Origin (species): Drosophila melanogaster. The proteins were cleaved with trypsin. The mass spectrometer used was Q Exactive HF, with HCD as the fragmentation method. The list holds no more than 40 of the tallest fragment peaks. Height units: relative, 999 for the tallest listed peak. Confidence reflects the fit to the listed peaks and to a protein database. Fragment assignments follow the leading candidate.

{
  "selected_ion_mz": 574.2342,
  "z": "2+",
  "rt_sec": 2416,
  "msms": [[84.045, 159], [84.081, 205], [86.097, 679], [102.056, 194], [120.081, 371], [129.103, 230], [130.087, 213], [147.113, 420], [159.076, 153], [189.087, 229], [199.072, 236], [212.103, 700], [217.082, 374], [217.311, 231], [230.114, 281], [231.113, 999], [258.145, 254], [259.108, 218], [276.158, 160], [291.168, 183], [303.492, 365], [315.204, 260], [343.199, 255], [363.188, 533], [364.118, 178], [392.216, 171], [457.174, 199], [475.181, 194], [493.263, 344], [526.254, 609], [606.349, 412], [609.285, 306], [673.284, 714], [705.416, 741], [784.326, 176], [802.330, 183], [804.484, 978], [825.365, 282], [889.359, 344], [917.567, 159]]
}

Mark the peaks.
* 147.11 = y1 +K
* 276.16 = y2 +E
* 363.19 = y3 +S
* 526.25 = y4 +Y
* 673.28 = y5 +M[Oxidation]
* 802.33 = y6 +E
* 889.36 = y7 +S
* 259.11 = b2 +[Gln->pyro-Glu]-QF
* 475.18 = b4 +SE
* 129.10 = y1-H2O
* 130.09 = y1-NH3
* 258.15 = y2-H2O
* 609.29 = y5-CH4SO
* 784.33 = y6-H2O
* 825.37 = y7-CH4SO
* 457.17 = b4-H2O
* 84.05 = a1
* 231.11 = a2
* 189.09 = int SE-CO
* 199.07 = int SE-H2O
* 217.08 = int SE
* 364.12 = int SEM[Oxidation]
* 84.08 = imm K-NH3
* 102.06 = imm E
* 120.08 = imm F

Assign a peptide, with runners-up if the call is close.
[Gln->pyro-Glu]-QFSEM[Oxidation]YSEK, probability 99%
Probably mixed in: ASAIVVITTSGK (2+, m/z 573.84): b2 159.08, b3 230.11, y3 291.17, b4 343.20, y4 392.22, y5 493.26, y6 606.35, y7 705.42, y8 804.48, y9 917.57